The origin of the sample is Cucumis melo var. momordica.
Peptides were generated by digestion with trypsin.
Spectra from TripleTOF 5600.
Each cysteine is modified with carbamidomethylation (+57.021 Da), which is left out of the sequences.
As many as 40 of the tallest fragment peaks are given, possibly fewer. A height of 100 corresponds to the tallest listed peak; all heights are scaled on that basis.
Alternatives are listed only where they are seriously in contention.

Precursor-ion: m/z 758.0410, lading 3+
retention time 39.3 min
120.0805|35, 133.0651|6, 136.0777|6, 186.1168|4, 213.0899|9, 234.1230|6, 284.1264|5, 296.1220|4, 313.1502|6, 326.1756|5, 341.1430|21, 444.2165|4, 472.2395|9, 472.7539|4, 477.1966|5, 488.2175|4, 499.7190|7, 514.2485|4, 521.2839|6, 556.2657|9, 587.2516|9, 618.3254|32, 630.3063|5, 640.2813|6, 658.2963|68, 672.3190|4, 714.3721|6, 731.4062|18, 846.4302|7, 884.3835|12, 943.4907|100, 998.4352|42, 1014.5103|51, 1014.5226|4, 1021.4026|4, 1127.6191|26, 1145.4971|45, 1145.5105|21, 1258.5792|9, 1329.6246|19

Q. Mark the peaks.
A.
y5: 618.3254
y6: 731.4062
y7: 846.4302
y8: 943.4907
y8 2+: 472.2395
y9: 1014.5226
y10: 1127.6191
b6: 587.2516
b7: 658.2963
b9: 884.3835
b10: 998.4352
b10 2+: 499.7190
b11: 1145.4971
b12: 1258.5792
b13: 1329.6246
y6-NH3: 714.3721
b7-H2O: 640.2813
int PEN: 341.1430
immonium F: 120.0805

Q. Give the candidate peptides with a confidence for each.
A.
* HGSTGFAPENFLAPDIPSTWK: confident, 99%

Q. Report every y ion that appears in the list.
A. y5, y6, y7, y8, y9 and y10.

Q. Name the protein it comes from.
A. Aldo-keto reductase family 4 member C9-like (E6C27_scaffold30G001740, A0A5A7TNR2), residues 121 to 141; it is shared, with other genes numbering 1.

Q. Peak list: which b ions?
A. b6, b7, b9, b10, b11, b12 and b13.